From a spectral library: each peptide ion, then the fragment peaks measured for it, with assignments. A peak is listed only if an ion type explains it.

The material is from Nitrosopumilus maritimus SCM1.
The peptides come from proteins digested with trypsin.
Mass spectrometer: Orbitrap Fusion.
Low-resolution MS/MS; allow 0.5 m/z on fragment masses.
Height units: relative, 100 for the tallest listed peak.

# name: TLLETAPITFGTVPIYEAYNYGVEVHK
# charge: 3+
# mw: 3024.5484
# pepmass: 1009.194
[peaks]
	(1681.91,100) [y14]
	(1682.89,92) [y14 M+1]
	(215.17,42) [b2]
	(187.13,33) [a2]
	(1199.16,30) [y21(2+) or b22-H2O(2+)]
	(698.43,29) [a7]
	(841.47,27) [y14(2+)]
	(1108.59,27) [y9]
	(611.36,23) [y5]
	(284.17,21) [y2]
	(1179.62,19) [y10]
	(328.27,17) [b3]
	(1308.58,17) [y11]
	(629.49,15) [b6]
	(945.54,14) [y8]
	(593.40,14) [y5-H2O]
	(1471.65,14) [y12]
	(540.35,13) [b5-H2O]
	(668.45,13) [y6]
	(1472.74,12) [y12 M+1]
	(457.29,12) [b4]
	(383.27,12) [y3]
	(558.33,12) [b5]
ID confidence: high

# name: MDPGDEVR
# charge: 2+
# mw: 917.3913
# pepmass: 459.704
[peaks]
	(336.72,100) [y6(2+)]
	(672.38,99) [y6]
	(575.32,60) [y5]
	(673.38,34) [y6 M+1]
	(274.27,20) [y2]
	(219.12,19) [a2]
	(576.31,18) [y5 M+1]
	(175.14,14) [y1]
	(403.28,14) [y3]
	(247.12,13) [b2]
	(518.31,13) [y4]
	(654.39,9) [y6-H2O]
	(787.38,6) [y7]
	(558.32,5) [y5-NH3]
ID confidence: high